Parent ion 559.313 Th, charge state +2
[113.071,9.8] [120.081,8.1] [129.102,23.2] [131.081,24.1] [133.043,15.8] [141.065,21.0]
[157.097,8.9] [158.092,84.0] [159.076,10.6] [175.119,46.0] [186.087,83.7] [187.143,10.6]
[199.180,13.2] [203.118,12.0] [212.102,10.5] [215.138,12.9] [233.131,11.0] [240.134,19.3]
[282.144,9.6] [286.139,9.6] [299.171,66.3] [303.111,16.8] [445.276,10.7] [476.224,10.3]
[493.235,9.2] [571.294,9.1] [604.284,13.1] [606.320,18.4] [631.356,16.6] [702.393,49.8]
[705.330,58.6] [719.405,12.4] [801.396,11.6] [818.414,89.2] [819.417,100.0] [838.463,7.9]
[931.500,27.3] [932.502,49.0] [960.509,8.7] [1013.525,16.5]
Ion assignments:
175.119: y1
493.235: y5
606.320: y6
719.405: y7
157.097: b2
286.139: b3
158.092: y1-NH3
129.102: a2
Candidates, best first:
1. GVEILLSSSGR	very high, 99%
PTMs: none | Elemental formula: C47H84N14O17 | Calculated monoisotopic mass: 1116.6139 Da | Bonds covered: 6 of 10 | Protein match: Sialoadhesin (Siglec1, Q62230) | Location: 241-251

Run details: Derived from Mus musculus. Recorded for this sample: genotype: wild type; material: lung; extract: integral membrane fraction (carbonate-extracted); time: adult. The protease here was trypsin.